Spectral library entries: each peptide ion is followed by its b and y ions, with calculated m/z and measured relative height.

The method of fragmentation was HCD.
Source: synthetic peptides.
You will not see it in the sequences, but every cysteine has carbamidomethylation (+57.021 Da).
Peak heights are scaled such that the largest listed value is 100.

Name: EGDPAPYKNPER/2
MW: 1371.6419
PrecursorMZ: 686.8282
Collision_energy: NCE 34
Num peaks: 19
175.119 24 y1
187.071 1 b2
302.098 7 b3
399.151 3 b4
401.214 13 y3
403.711 3 y6(2+)
452.238 58 y7(2+)
470.188 6 b5
487.756 10 y8(2+)
515.257 16 y4
536.283 31 y9(2+)
593.796 1 y10(2+)
622.307 4 y11(2+)
643.352 15 y5
806.416 14 y6
903.468 100 y7
972.442 1 b9
974.505 11 y8
1071.558 13 y9

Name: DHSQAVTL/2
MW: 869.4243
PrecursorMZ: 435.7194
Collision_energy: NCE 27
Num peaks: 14
132.102 40 y1
233.150 82 y2
234.596 1 b4(2+)
253.093 22 b2
270.114 4 b5(2+)
319.648 1 b6(2+)
332.218 1 y3
340.125 8 b3
370.172 20 b7(2+)
468.184 24 b4
531.314 1 y5
539.221 100 b5
638.289 59 b6
739.337 12 b7

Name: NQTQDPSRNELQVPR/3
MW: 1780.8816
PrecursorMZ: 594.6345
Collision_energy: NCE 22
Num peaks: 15
175.119 1 y1
243.109 36 b2
272.172 3 y2
344.156 7 b3
371.240 2 y3
472.215 2 b4
499.299 8 y4
549.804 2 y9(2+)
587.242 7 b5
598.331 46 y10(2+)
612.383 5 y5
642.302 3 b11(2+)
655.844 20 y11(2+)
719.873 30 y12(2+)
770.397 100 y13(2+)

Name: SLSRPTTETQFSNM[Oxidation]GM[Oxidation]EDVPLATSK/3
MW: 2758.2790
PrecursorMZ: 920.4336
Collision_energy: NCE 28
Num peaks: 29
147.113 8 y1
201.123 5 b2
234.145 25 y2
335.193 35 y3
406.230 23 y4
444.257 15 b4
487.251 4 b9(2+)
519.314 5 y5
551.280 8 b10(2+)
616.366 100 y6
624.815 7 b11(2+)
642.357 3 b6
655.802 3 y12(2+)
668.331 2 b12(2+)
712.823 6 y13(2+)
715.435 11 y7
725.352 3 b13(2+)
743.405 4 b7
798.870 6 b14(2+)
830.462 10 y8
872.447 20 b8
959.504 17 y9
973.495 9 b9
1101.553 26 b10
1106.540 5 y10
1163.561 15 y11
1248.622 12 b11
1335.654 10 b12
1449.697 6 b13

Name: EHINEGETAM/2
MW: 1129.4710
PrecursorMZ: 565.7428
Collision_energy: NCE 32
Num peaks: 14
150.058 100 y1
221.095 38 y2
267.109 29 b2
322.143 3 y3
340.654 4 b6(2+)
380.193 28 b3
405.175 3 b7(2+)
455.699 6 b8(2+)
494.236 14 b4
623.278 22 b5
680.300 28 b6
809.342 35 b7
910.390 24 b8
981.427 13 b9

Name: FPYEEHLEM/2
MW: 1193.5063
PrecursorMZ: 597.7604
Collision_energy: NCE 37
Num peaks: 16
150.058 91 y1
245.128 62 b2
279.101 20 y2
402.172 38 b6(2+)
408.192 14 b3
458.714 19 b7(2+)
524.226 43 y8(2+)
529.244 76 y4
537.234 32 b4
658.286 31 y5
666.277 47 b5
787.329 48 y6
803.336 78 b6
916.420 14 b7
950.392 100 y7
1047.445 28 y8

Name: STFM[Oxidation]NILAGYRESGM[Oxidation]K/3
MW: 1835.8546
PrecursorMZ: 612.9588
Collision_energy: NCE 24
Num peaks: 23
147.113 6 y1
189.087 26 b2
336.155 6 b3
362.176 2 y6(2+)
443.708 1 y7(2+)
472.219 11 y8(2+)
483.191 6 b4
507.737 17 y9(2+)
564.279 46 y10(2+)
567.244 1 y5
620.821 17 y11(2+)
677.843 63 y12(2+)
710.318 3 b6
743.853 2 b13(2+)
751.361 67 y13(2+)
823.402 1 b7
824.895 100 y14(2+)
875.419 3 y15(2+)
943.430 3 y8
951.460 1 b9
1014.467 3 y9
1127.551 2 y10
1240.635 1 y11

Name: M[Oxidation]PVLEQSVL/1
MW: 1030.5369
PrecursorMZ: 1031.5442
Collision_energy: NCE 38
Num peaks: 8
132.102 1 y1
231.170 2 y2
245.095 71 b2
344.164 100 b3
457.248 21 b4
586.291 8 b5
714.349 2 b6
801.381 1 b7